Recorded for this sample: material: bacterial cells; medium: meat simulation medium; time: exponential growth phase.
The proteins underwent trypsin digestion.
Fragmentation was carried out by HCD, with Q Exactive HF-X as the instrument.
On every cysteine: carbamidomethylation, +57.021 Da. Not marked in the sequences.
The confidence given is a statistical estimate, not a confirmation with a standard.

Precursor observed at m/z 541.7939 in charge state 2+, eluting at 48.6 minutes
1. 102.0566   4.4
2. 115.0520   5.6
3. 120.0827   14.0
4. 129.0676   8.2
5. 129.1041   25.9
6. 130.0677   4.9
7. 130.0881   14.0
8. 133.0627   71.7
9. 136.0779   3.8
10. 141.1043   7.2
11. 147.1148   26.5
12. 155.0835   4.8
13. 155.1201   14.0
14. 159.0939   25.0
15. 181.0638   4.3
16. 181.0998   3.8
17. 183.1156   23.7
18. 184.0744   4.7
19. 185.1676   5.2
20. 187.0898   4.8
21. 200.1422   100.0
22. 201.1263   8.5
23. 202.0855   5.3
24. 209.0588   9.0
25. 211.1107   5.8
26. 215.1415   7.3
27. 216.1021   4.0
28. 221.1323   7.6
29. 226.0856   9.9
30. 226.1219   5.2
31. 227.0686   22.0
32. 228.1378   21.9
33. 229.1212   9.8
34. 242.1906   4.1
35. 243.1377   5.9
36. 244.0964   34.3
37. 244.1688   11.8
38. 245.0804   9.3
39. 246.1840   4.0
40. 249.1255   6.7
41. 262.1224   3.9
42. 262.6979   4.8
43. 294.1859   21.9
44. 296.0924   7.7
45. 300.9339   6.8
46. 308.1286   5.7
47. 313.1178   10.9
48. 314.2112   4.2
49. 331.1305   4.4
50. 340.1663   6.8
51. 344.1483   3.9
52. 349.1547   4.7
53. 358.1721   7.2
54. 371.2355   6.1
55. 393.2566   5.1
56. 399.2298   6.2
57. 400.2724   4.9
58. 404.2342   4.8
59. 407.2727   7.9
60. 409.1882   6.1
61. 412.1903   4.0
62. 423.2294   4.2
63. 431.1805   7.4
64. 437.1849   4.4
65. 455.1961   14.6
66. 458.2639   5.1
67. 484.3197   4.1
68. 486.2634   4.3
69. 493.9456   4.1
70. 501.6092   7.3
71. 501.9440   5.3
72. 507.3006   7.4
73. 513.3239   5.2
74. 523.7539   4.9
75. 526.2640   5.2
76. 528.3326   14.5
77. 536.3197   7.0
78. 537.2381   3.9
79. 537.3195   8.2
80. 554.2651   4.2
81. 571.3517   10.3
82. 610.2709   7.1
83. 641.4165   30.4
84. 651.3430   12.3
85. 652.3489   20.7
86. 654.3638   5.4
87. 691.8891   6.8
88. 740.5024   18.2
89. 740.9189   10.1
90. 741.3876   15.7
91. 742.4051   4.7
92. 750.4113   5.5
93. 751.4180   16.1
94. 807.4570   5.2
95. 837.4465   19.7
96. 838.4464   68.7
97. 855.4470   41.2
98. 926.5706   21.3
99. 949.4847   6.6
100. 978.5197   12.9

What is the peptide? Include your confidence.
NLNSFNFVK (confident, 99%)

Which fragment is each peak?
y1+ at 147.11, y2+ at 246.18, y3+ at 393.26, y4+ at 507.30, y5+ at 654.36, y7+ at 855.45, b2+ at 228.14, y1-H2O+ at 129.10, y1-NH3+ at 130.09, y7-H2O+ at 837.45, b2-NH3+ at 211.11, b4-NH3+ at 412.19, a2+ at 200.14, internal-NSF at 349.15, F immonium at 120.08

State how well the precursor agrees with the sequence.
Against the calculated m/z of 541.7851, the error is +16.2 ppm.